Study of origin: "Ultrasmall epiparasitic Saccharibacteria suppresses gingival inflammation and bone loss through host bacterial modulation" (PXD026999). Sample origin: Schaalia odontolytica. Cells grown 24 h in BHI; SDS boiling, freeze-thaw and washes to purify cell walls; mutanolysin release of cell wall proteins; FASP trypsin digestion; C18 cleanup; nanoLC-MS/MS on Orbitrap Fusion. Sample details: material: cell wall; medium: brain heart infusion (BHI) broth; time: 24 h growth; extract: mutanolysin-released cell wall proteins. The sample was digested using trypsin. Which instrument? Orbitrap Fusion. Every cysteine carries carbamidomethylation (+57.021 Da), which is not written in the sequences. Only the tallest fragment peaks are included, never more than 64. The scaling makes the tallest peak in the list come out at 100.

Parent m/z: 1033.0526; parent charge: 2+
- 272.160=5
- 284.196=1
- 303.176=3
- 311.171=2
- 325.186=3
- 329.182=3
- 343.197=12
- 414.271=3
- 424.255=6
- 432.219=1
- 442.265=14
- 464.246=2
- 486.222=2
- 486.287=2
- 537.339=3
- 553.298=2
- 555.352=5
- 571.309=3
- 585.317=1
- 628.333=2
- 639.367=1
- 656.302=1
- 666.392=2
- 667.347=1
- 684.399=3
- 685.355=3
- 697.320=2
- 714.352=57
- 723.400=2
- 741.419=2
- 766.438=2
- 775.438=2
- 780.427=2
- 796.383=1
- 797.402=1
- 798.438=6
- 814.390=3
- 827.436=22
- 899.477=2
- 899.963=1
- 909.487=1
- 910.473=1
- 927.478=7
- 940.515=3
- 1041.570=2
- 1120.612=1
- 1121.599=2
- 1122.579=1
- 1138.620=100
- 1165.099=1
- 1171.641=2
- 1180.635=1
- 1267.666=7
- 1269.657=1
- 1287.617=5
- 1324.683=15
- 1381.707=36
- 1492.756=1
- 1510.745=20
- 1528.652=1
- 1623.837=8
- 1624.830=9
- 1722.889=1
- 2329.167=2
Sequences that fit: {"SAIAVLEGGEPTIIPNAEGAR": "very strong"}
Modifications: none | Chemical formula: C89H149N25O31 | Monoisotopic mass: 2064.0851 Da | Precursor error: +2.7 ppm | Bond coverage: 14 of 20 | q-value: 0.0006 | Source protein: Chaperone protein DnaK (dnaK, A0A0V8RYB4) | Protein positions: 14-34 | Species: Schaalia odontolytica | Observed mass: 2064.091 Da | Peptide ends: one end was not made by the enzyme | Residues whose order the peaks leave open: S1-I3, P15-A17, G19-R21
Fragment ions:
- 272.160=5 b3
- 284.196=1 internal IAV
- 303.176=3 y3
- 311.171=2 ?
- 325.186=3 b4-H2O
- 329.182=3 ?
- 343.197=12 b4
- 414.271=3 a5
- 424.255=6 b5-H2O
- 432.219=1 y4
- 442.265=14 b5
- 464.246=2 ?
- 486.222=2 ?
- 486.287=2 ?
- 537.339=3 b6-H2O
- 553.298=2 ?
- 555.352=5 b6
- 571.309=3 ?
- 585.317=1 ?
- 628.333=2 ?
- 639.367=1 ?
- 656.302=1 ?
- 666.392=2 ?
- 667.347=1 ?
- 684.399=3 b7
- 685.355=3 ?
- 697.320=2 y7-NH3
- 714.352=57 y7
- 723.400=2 b8-H2O
- 741.419=2 b8
- 766.438=2 ?
- 775.438=2 ?
- 780.427=2 b9-H2O
- 796.383=1 ?
- 797.402=1 ?
- 798.438=6 b9
- 814.390=3 ?
- 827.436=22 y8
- 899.477=2 a10
- 899.963=1 ?
- 909.487=1 ?
- 910.473=1 ?
- 927.478=7 b10
- 940.515=3 y9
- 1041.570=2 y10
- 1120.612=1 y11-H2O
- 1121.599=2 y11-NH3
- 1122.579=1 ?
- 1138.620=100 y11
- 1165.099=1 ?
- 1171.641=2 ?
- 1180.635=1 ?
- 1267.666=7 y12
- 1269.657=1 ?
- 1287.617=5 ?
- 1324.683=15 y13
- 1381.707=36 y14
- 1492.756=1 ?
- 1510.745=20 y15
- 1528.652=1 ?
- 1623.837=8 y16
- 1624.830=9 y16 M+1
- 1722.889=1 y17
- 2329.167=2 ?